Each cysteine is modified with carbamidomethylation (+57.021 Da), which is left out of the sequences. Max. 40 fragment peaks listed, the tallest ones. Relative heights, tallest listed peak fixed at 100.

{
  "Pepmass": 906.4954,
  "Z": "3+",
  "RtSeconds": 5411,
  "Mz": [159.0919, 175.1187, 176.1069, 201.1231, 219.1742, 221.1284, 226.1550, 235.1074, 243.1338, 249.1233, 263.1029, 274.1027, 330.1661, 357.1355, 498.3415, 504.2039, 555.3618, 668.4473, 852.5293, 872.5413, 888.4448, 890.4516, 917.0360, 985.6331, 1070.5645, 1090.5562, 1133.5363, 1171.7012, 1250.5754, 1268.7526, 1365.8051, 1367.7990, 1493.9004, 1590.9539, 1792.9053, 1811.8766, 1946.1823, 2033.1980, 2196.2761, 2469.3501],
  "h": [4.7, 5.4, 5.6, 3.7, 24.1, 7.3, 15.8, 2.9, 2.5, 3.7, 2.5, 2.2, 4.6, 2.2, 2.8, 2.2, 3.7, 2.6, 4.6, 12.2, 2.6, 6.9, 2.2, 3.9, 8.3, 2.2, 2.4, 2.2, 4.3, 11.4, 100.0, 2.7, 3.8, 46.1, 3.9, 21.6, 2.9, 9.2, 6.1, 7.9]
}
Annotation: {"y(1) +R": 175.12, "y(4) +PIL": 498.34, "y(5) +G": 555.36, "y(6) +L": 668.45, "y(8) +GF": 872.54, "y(10) +WL": 1171.70, "y(11) +P": 1268.75, "y(12) +P": 1365.81, "y(13) +K": 1493.90, "y(14) +P": 1590.95, "y(15)^2 +I": 852.53, "y(16)^2 +E": 917.04, "y(17) +I": 1946.18, "y(18) +S": 2033.20, "y(19) +Y": 2196.28, "y(22) +DGT": 2469.35, "b(2) +FT": 249.12, "b(5)-H2O": 504.20, "a(2)": 221.13, "int(SI)": 201.12, "int(PK)": 226.16, "int(IE)": 243.13, "int(TDG)": 274.10, "int(SIE)": 330.17, "immonium W": 159.09}
Best match: FTDGTYSIEIPKPPWLGFLGPILR
Estimated confidence: 99%
Modified residues: none
Theoretical neutral mass: 2716.4629 Da
Precursor error: +0.6 ppm
Share of listed intensity explained: 74%
Backbone bonds with an ion: 16 of 23
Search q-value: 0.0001
Protein: Ferroxidase HEPHL1 (HEPHL1, Q6MZM0)
Position in protein: 82-105
Taxon: Homo sapiens
Precursor neutral mass: 2716.464 Da

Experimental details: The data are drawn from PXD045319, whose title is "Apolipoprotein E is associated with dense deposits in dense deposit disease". The analysed material came from Homo sapiens. The sample: material: laser-microdissected glomeruli (FFPE kidney biopsy); clinical group: dense deposit disease. Proteins were cut into peptides with trypsin.